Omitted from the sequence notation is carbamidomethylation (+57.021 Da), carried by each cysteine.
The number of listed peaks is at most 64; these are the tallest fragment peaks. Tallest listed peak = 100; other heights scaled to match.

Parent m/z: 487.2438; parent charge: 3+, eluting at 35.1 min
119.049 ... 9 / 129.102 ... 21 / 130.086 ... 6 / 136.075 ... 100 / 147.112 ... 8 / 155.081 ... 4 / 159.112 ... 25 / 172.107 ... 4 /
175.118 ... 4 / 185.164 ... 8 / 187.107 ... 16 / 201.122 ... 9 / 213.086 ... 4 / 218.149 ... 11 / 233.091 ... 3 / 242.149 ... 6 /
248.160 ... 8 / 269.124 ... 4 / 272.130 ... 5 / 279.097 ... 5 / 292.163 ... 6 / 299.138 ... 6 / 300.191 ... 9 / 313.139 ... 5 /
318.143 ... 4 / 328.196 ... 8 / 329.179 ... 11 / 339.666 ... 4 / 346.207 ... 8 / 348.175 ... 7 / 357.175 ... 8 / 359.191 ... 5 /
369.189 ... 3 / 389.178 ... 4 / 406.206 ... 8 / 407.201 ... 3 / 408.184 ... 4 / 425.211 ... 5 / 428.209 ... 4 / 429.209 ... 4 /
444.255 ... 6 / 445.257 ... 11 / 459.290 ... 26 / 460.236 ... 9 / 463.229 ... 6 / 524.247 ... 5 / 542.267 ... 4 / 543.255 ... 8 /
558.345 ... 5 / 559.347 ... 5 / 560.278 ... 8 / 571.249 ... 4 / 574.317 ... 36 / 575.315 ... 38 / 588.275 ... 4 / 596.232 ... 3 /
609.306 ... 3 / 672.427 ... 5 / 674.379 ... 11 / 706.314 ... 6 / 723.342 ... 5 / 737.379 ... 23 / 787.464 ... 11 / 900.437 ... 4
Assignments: 147.112 -> y_1 | 218.149 -> y_2 | 346.207 -> y_3 | 459.290 -> y_4 | 574.317 -> y_5 | 737.379 -> y_6 | 369.189 -> y_6 2+ | 900.437 -> y_7 | 292.163 -> b_2 | 406.206 -> b_3 | 560.278 -> b_5 | 723.342 -> b_6 | 129.102 -> y_1-H2O | 130.086 -> y_1-NH3 | 201.122 -> y_2-NH3 | 328.196 -> y_3-H2O | 329.179 -> y_3-NH3 | 389.178 -> b_3-NH3 | 542.267 -> b_5-H2O | 543.255 -> b_5-NH3 | 272.130 -> b_5-NH3 2+ | 706.314 -> b_6-NH3 | 155.081 -> internal-PG | 242.149 -> internal-IQ | 269.124 -> internal-NPG | 279.097 -> internal-YD | 318.143 -> internal-PGY | 357.175 -> internal-DIQ | 428.209 -> internal-DIQA | 596.232 -> internal-PGYYD | 136.075 -> imm Y
Top candidate: YKNPGYYDIQAK (99%)
Mods: none | Monoisotopic mass: 1458.7143 Da | Error: -3.3 ppm | Bonds covered: 9 of 11 | Order not shown by the fragments: Y1-K2, P4-G5

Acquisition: The sample is from Homo sapiens. Acquired with HCD fragmentation.